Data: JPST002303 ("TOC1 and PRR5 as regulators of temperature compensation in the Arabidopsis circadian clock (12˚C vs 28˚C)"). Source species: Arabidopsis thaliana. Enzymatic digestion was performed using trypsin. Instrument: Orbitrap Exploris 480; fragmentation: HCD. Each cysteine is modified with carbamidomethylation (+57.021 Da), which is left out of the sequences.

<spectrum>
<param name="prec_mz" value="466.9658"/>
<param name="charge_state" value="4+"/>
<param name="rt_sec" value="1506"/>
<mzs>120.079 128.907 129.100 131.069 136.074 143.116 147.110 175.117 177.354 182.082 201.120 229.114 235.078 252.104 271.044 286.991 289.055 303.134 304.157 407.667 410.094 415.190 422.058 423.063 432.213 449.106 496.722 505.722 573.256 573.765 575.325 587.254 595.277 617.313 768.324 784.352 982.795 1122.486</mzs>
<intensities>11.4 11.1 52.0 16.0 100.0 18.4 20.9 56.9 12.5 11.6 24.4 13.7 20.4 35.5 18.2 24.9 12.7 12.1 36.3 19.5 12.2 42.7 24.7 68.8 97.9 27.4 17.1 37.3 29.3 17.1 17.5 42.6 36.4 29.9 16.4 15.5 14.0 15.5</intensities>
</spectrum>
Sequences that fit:
- NHGIDTEKDYPYQER | very strong, 99%
Modified residues: none
Calculated monoisotopic mass: 1863.8388 Da
Error: -2.5 ppm
Share of listed intensity explained: 51%
Bond coverage: 7 of 14
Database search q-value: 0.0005
Explained peaks: 136.074: immonium Y; 175.117: y1; 201.120: internal ID-CO; 229.114: internal ID; 235.078: b2-NH3; 252.104: b2; 304.157: y2; 415.190: y3-NH3; 432.213: y3; 496.722: b9-H2O++; 505.722: b9++; 587.254: b10++; 595.277: y4